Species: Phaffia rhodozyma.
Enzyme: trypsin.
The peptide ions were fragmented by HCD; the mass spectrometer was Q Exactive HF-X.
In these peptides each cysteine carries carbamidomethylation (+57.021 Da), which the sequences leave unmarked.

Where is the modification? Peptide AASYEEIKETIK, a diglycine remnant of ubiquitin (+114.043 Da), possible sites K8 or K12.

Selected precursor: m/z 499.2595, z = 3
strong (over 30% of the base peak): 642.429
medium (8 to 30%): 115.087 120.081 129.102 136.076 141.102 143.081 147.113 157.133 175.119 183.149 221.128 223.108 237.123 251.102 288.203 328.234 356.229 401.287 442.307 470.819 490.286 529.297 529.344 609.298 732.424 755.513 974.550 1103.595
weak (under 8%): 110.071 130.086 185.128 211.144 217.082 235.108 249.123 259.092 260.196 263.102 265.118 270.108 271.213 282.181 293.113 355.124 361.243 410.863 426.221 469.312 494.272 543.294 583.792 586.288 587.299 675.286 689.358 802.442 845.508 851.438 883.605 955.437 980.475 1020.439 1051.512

The residue carrying it is K8: AASYEEIK(+114.04)ETIK. y1 at 147.113, y2 at 260.196 and y4 at 490.286 can be explained by K8 but not by K12.

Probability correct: 99%
Labelled peaks:
115.087  a2
129.102  y1-H2O
130.086  y1-NH3
136.076  imm(Y)
143.081  b2
147.113  y1
260.196  y2
361.243  y3
490.286  y4
543.294  y8-H2O²⁺
732.424  y5
845.508  y6
974.550  y7
1103.595  y8